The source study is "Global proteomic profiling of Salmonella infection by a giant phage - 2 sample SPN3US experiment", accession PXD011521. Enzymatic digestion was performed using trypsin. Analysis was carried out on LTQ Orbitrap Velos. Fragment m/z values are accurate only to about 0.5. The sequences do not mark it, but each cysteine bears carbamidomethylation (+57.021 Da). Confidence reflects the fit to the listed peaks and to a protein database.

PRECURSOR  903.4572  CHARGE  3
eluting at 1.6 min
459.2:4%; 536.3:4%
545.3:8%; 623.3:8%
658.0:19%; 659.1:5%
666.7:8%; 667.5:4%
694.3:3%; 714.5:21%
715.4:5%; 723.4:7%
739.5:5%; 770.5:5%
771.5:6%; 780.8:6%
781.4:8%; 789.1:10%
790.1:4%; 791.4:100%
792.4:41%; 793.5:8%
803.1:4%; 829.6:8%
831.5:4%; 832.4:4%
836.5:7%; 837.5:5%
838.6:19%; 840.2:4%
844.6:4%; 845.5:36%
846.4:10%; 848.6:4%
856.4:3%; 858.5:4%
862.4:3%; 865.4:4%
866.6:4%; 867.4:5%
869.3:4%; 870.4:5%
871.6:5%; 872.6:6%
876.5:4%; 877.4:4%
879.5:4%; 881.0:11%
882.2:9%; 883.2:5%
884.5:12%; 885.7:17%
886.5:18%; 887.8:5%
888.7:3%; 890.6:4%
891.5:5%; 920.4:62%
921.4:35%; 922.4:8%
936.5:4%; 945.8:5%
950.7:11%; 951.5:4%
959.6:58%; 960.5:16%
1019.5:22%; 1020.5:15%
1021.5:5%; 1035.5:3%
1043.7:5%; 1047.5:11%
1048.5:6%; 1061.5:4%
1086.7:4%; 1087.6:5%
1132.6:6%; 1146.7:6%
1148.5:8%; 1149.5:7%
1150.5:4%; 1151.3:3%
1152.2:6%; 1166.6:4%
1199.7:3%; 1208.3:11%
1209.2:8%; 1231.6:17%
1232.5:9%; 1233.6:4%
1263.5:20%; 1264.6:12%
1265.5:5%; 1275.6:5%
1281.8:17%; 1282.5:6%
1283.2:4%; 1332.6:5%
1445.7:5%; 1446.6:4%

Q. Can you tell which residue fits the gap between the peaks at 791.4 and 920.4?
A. The gap amounts to 129.0; the matching residue is glutamate (E) at residue mass 129.0.

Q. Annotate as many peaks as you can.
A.
y4 536.3
y5 623.3
b13-H2O^2+ 658.0
b13^2+ 666.7
y6 694.3
b14-H2O^2+ 714.5
b14^2+ 723.4
y14^2+ 789.1
y7 791.4
y7 iso1 792.4
b16^2+ 845.5
y8 920.4
y8 iso1 921.4
b18-H2O^2+ 950.7
b18^2+ 959.6
y9 1019.5
y9 iso1 1020.5
b10 1061.5
b11 1132.6
b23^2+ 1208.3
b12 1231.6
b12 iso1 1232.5
y11 1263.5
y11 iso1 1264.6
b24^2+ 1281.8
b13 1332.6
b14 1445.7
b14 iso1 1446.6

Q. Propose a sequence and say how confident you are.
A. DLLAIHPDGEAVTIDEVEPASELFK, 0.99

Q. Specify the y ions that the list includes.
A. y4, y5, y6, y7, y8, y9, y11 and y14.